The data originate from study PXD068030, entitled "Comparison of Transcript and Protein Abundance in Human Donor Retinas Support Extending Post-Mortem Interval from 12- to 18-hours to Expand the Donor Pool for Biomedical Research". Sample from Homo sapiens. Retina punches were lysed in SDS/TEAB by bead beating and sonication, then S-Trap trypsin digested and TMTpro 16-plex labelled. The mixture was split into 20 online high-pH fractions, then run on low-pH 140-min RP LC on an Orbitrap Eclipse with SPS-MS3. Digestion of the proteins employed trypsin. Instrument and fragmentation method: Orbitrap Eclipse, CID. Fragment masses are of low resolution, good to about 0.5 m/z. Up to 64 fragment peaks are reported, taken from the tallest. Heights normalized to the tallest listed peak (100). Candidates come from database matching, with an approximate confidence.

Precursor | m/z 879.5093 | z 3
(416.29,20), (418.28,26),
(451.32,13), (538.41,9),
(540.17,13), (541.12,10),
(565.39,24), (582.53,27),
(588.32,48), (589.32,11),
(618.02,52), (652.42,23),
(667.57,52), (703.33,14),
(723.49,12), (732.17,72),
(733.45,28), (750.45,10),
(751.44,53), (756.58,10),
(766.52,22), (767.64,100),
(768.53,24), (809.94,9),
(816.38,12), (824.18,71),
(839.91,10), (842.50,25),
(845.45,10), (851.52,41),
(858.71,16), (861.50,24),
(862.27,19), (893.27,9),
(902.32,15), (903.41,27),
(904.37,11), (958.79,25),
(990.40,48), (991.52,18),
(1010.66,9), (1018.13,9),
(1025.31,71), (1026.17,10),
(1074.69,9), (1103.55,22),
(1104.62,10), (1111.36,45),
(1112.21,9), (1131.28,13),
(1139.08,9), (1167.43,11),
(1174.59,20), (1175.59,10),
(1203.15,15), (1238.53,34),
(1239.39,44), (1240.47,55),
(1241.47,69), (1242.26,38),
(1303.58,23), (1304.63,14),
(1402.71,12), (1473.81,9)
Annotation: 416.29 y4, 582.53 b5 2+, 588.32 y6, 589.32 y6 iso1, 618.02 b6 2+, 652.42 y13 2+, 667.57 b7 2+, 703.33 y7, 732.17 b8 2+, 767.64 b9 2+, 816.38 y8, 824.18 b10 2+, 858.71 b11-H2O 2+, 903.41 y9, 904.37 y9 iso1, 990.40 y10, 991.52 y10 iso1, 1025.31 b14 2+, 1074.69 y18 2+, 1103.55 y11, 1104.62 y11 iso1, 1111.36 b16 2+, 1131.28 y19 2+, 1174.59 y12, 1175.59 y12 iso1, 1203.15 b18 2+, 1303.58 y13, 1304.63 y13 iso1, 1402.71 y14, 1473.81 y15
Possible peptides:
1) [TMTpro]-AIEK[TMTpro]LAVEALSSLDGDLAGR, 0.99
Modifications: a TMTpro tag on the N-terminus and a TMTpro tag on K4
Calculated mass: 2635.5042 Da
Matched intensity: 55%
Bond coverage: 14 of 19
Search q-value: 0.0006
Observed mass: 2635.506 Da
Order not fixed by the main ion series: E3-L5, G15-D16, L17-A18, G19-R20